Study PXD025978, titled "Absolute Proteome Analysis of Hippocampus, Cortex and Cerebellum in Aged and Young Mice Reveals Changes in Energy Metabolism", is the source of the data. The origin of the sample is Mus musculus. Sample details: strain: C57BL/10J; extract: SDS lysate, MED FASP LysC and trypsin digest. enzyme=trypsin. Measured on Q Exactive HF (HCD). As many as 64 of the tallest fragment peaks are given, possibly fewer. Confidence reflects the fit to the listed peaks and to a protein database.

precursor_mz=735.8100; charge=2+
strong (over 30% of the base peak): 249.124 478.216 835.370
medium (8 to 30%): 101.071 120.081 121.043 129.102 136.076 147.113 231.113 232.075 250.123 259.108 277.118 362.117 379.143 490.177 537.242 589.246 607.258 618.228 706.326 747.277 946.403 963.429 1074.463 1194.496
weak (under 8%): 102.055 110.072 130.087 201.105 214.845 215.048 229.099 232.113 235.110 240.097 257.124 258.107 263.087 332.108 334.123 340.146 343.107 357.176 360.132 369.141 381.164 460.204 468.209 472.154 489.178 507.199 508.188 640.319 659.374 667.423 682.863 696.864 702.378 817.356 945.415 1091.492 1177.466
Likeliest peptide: EFCQQEVEPMCK
Probability: 99%
PTMs: none
Formula: C61H95N15O21S3
Calculated monoisotopic mass: 1469.5989 Da
Mass error: +4.4 ppm
Bonds covered: 10 of 11
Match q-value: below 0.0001
From protein: Ubiquitin thioesterase OTUB1 (Otub1, Q7TQI3)
Organism: Mus musculus
Observed mass: 1469.605 Da
Residues whose order the peaks leave open: E1-F2
Fragment annotation: 478.216 y4 | 249.124 a2 | 835.370 y7 | 250.123 y2 | 706.326 y6 | 1194.496 y10 | 963.429 y8 | 607.258 y5 | 232.075 int(CQ) | 589.246 y5-H2O | 946.403 y8-NH3 | 362.117 b3-H2O | 120.081 F immonium | 259.108 b2-H2O | 147.113 y1 | 101.071 Q immonium | 379.143 int(FCQ) | 747.277 b6-H2O | 277.118 b2 | 1074.463 y9-NH3 | 537.242 y9-H2O++ | 129.102 y1-H2O | 490.177 b4-H2O | 332.108 int(PMC) | 240.097 int(QE-H2O) | 258.107 int(QE) | 817.356 y7-H2O | 130.087 y1-NH3 | 381.164 y3 | 102.055 a1 | 1091.492 y9 | 360.132 int(CQQ) | 460.204 y4-H2O | 507.199 int(FCQQ) | 257.124 int(QQ) | 201.105 int(PM-CO) | 945.415 y8-H2O | 357.176 int(QEV) | 1177.466 y10-NH3 | 229.099 int(PM) | 232.113 y2-H2O | 489.178 int(CQQE) | 508.188 b4